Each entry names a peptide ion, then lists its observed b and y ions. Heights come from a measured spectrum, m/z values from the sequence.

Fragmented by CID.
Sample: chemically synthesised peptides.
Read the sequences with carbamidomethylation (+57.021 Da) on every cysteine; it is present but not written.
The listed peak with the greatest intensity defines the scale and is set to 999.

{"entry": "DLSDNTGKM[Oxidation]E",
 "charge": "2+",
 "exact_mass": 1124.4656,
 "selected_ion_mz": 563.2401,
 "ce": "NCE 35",
 "peak_mz": [229.118, 295.096, 316.150, 416.196, 423.191, 431.177, 449.185, 480.212, 489.713, 505.727, 545.220, 581.260, 646.268, 695.303, 703.289, 810.330, 831.384, 897.362, 978.420],
 "y": [410, 321, 125, 36, 125, 196, 535, 624, 339, 143, 589, 285, 268, 232, 54, 268, 392, 999, 321],
 "assignment": ["b2", "y2", "b3", "b8 2+", "y3", "b4", "y8 2+", "y4", "b9 2+", "y9 2+", "b5", "y5", "b6", "y6", "b7", "y7", "b8", "y8", "b9"]}

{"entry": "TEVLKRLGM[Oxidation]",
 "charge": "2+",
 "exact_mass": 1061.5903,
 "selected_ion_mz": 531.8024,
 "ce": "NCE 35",
 "peak_mz": [166.053, 223.075, 231.098, 310.681, 330.166, 336.159, 367.223, 416.757, 420.769, 443.250, 449.279, 481.279, 492.260, 620.355, 727.446, 733.439, 832.507, 840.530, 897.552],
 "y": [48, 48, 619, 24, 404, 71, 119, 999, 71, 95, 95, 143, 428, 547, 143, 595, 333, 95, 48],
 "assignment": ["y1", "y2", "b2", "y5 2+", "b3", "y3", "y6 2+", "y7 2+", "b7 2+", "b4", "b8 2+", "y8 2+", "y4", "y5", "b6", "y6", "y7", "b7", "b8"]}

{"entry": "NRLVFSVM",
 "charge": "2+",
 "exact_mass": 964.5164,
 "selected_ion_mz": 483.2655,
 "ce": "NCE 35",
 "peak_mz": [150.058, 249.127, 271.151, 336.159, 359.206, 384.235, 408.740, 582.296, 630.372, 695.380, 717.404, 816.473],
 "y": [230, 200, 100, 130, 30, 170, 809, 30, 290, 50, 210, 999],
 "assignment": ["y1", "y2", "b2", "y3", "b6 2+", "b3", "b7 2+", "y5", "b5", "y6", "b6", "b7"]}

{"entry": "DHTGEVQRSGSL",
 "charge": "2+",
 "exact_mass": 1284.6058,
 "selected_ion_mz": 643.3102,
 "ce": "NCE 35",
 "peak_mz": [219.134, 253.093, 354.141, 363.187, 411.162, 462.220, 505.736, 517.267, 519.289, 534.247, 540.205, 577.763, 585.797, 647.347, 746.416, 767.332, 875.458, 923.433, 932.480, 1010.465, 1033.527, 1067.486],
 "y": [10, 629, 150, 20, 30, 50, 70, 30, 250, 140, 160, 490, 410, 60, 370, 150, 130, 90, 999, 10, 979, 20],
 "assignment": ["y2", "b2", "b3", "y4", "b4", "b8 2+", "b9 2+", "y10 2+", "y5", "b10 2+", "b5", "b11 2+", "y11 2+", "y6", "y7", "b7", "y8", "b8", "y9", "b9", "y10", "b10"]}

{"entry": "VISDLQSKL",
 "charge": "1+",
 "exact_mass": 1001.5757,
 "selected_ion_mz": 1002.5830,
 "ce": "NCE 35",
 "peak_mz": [300.192, 347.229, 415.219, 475.287, 528.303, 588.372, 656.361, 703.398, 743.393, 790.430, 871.488, 903.515],
 "y": [40, 150, 549, 390, 599, 719, 959, 240, 999, 899, 919, 100],
 "assignment": ["b3", "y3", "b4", "y4", "b5", "y5", "b6", "y6", "b7", "y7", "b8", "y8"]}

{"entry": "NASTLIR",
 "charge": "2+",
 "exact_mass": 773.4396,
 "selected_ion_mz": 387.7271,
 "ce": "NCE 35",
 "peak_mz": [175.119, 186.087, 273.119, 288.203, 330.706, 374.167, 401.287, 487.251, 502.335, 589.367, 600.335, 660.404],
 "y": [50, 420, 40, 80, 10, 20, 100, 20, 230, 999, 20, 40],
 "assignment": ["y1", "b2", "b3", "y2", "y6 2+", "b4", "y3", "b5", "y4", "y5", "b6", "y6"]}